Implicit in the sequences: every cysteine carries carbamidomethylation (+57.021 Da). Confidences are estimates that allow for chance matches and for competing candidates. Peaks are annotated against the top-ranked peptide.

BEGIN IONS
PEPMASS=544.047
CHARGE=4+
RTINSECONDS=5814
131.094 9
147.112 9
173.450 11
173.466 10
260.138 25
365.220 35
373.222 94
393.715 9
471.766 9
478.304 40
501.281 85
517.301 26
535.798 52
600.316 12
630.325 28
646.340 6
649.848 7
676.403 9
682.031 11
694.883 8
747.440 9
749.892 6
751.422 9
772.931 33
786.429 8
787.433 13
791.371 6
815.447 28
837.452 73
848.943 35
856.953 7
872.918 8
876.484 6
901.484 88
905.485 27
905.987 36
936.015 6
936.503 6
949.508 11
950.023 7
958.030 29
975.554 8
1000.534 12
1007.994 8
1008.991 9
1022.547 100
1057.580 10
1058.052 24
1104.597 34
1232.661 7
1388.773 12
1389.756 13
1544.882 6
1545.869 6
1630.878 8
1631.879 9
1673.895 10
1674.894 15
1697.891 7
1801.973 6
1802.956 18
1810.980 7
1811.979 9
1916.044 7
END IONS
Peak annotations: 147.112 is y1 +K, 517.301 is y4 +QLE, 646.340 is y5 +E, 131.094 is z1 +K, 260.138 is z2 +E, 373.222 is z3 +L, 501.281 is z4 +Q, 630.325 is z5 +E, 786.429 is z6 +R, 393.715 is z6^2, 471.766 is z7^2 +R, 535.798 is z8^2 +Q, 600.316 is z9^2 +E, 649.848 is z10^2 +V, 749.892 is z12^2 +AE, 848.943 is z14^2 +TP, 905.485 is z15^2 +L, 365.220 is c3 +LFS, 478.304 is c4 +L, 676.403 is c6 +TP, 747.440 is c7 +A, 876.484 is c8 +E, 975.554 is c9 +V, 1104.597 is c10 +E, 1232.661 is c11 +Q, 1388.773 is c12 +R, 694.883 is c12^2, 772.931 is c13^2 +R, 1673.895 is c14 +E, 837.452 is c14^2, 1801.973 is c15 +Q, 901.484 is c15^2, 958.030 is c16^2 +L, 1022.547 is c17^2 +E, 682.031 is c17^3, 787.433 is z6+H, 1697.891 is z14+H, 1810.980 is z15+H, 905.987 is z15^2 M+1, 1674.894 is c14 M+1, 1811.979 is z15+H M+1
What it could be:
1) LFSLTPAEVEQRREQLEK, 99%
Calculated monoisotopic mass: 2172.1539 Da
Share of listed intensity explained: 82%
Protein match: Sorting nexin-17 (Snx17, Q8BVL3)
Protein positions: 64-81

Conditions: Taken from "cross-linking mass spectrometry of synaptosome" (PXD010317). This sample is of Mus musculus origin. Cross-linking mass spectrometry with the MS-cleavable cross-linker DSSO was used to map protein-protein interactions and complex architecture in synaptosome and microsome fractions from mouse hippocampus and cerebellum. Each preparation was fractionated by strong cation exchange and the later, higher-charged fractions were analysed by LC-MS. Sample conditions: run type: fraction series; strain: C57BL/6; material: cerebellum; extract: synaptosome fraction; treatment: DSSO cross-linking; fraction: SCX fraction 19. The protease here was trypsin. Acquisition details: instrument LTQ Orbitrap Elite, fragmentation ETD.